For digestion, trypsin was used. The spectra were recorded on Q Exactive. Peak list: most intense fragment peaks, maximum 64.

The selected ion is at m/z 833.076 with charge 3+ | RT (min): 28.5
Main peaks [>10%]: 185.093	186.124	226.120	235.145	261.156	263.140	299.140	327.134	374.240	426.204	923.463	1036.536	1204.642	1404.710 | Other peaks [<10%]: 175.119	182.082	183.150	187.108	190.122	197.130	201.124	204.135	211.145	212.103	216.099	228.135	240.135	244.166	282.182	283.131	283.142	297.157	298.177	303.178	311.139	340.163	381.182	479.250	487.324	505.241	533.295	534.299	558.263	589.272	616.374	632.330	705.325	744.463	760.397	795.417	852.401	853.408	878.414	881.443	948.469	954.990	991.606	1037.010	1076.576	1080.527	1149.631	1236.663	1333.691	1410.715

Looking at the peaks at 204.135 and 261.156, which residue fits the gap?
It works out to 57.021, which fits glycine (G) (residue mass 57.021).

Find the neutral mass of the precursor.
M = (m/z − 1.00728) × 3 = 2496.206 Da.

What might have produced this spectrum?
YVYYFGDGKAEGASNMKELLGGK 0.99

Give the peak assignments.
235.145: a2+; 263.140: b2+; 299.140: int. YY-CO; 261.156: y3+; 426.204: b3+; 374.240: y4+; 327.134: int. YY; 186.124: y2-H2O+; 1404.710: y14+; 1204.642: y12+; 1076.576: y10+; 487.324: y5+; 616.374: y6+; 954.990: y19++; 244.166: y5++; 283.142: int. YF-CO; 228.135: int. LGG; 204.135: y2+; 311.139: int. YF; 795.417: y16++; 881.443: y18++; 216.099: int. GAS; 589.272: b4+; 1333.691: y13+; 744.463: y7+; 187.108: y2-NH3+

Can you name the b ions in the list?
b2, b3 and b4.